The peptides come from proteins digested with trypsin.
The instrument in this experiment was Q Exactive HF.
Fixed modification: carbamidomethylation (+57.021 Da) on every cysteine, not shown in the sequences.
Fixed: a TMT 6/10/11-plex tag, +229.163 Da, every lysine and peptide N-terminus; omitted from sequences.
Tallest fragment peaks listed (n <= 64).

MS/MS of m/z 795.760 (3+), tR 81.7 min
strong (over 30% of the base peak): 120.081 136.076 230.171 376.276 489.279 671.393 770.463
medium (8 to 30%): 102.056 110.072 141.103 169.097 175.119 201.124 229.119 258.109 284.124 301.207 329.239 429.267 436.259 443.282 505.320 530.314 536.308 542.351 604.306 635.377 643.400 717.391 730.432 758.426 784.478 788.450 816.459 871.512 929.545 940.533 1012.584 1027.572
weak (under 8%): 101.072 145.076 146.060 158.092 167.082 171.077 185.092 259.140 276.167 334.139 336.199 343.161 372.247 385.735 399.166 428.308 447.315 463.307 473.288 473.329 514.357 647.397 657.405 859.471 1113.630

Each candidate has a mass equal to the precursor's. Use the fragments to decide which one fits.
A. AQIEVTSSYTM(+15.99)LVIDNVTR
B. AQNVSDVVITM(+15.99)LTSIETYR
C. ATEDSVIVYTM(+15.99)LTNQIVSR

Option A. b and y ions that find a matching peak: 13 for A, 3 for B and 2 for C.

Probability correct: 99%
Annotation: 175.119 y1, 276.167 y2, 489.279 y4, 604.306 y5, 717.391 y6, 816.459 y7, 929.545 y8, 301.207 b1, 429.267 b2, 542.351 b3, 671.393 b4, 770.463 b5, 871.512 b6, 158.092 y1-NH3, 259.140 y2-NH3, 1012.584 y9-CH4SO, 1113.630 y10-CH4SO, 940.533 b7-H2O, 1027.572 b8-H2O, 514.357 a3, 201.124 internal-VT, 229.119 internal-EV, 343.161 internal-IDN, 101.072 immonium Q, 102.056 immonium E, 136.076 immonium Y, 230.171 tag ion
Looks chimeric with: AAASLDTATFSTTEMALALNR/3 at m/z 795.42, with 372.247 b2, 443.282 b3, 530.314 b4, 643.400 b5, 657.405 y6, 758.426 b6, 788.450 y7, 859.471 b7